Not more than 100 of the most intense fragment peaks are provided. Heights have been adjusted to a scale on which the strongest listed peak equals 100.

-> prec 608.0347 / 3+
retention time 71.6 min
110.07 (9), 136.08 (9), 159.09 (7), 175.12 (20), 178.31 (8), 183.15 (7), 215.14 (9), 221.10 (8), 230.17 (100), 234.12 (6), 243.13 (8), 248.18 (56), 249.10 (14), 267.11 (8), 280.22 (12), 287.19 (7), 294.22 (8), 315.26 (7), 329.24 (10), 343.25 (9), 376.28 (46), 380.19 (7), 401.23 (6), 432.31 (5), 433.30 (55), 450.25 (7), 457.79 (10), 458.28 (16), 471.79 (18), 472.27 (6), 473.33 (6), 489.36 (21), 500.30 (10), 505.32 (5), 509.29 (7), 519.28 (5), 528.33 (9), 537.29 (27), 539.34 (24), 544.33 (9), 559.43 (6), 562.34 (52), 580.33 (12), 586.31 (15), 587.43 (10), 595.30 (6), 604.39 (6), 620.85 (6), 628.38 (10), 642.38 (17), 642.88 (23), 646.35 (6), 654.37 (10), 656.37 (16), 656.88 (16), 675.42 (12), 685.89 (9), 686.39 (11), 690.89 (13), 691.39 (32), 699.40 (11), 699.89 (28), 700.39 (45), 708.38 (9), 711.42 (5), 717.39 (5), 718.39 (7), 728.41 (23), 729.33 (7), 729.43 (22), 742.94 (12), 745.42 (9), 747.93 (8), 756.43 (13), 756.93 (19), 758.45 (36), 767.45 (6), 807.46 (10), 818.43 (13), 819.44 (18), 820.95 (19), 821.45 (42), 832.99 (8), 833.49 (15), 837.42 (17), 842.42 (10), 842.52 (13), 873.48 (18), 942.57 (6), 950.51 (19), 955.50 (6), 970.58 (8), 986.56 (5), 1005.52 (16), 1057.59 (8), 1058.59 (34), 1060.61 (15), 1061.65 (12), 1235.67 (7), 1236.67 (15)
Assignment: (tmt)-K(tmt)PEELIDYK(tmt), 75%
Explained peaks: 230.17 (tag ion); 376.28 (y1); 539.34 (y2); 642.88 (b7^2+i); 471.79 (b4^2); 642.38 (b7^2); 587.43 (b1); 654.37 (y3); 528.33 (b5^2); 136.08 (imm(Y)); 294.22 (b1^2); 1235.67 (y8); 559.43 (a1); 767.45 (y4); 942.57 (b4)

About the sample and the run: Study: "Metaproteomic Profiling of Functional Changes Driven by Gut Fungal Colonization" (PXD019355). Origin (species): Mus musculus. Experimental condition: material: jejunal tissue. The proteins underwent trypsin digestion. MS2 spectra: HCD, acquired on Orbitrap Fusion Lumos.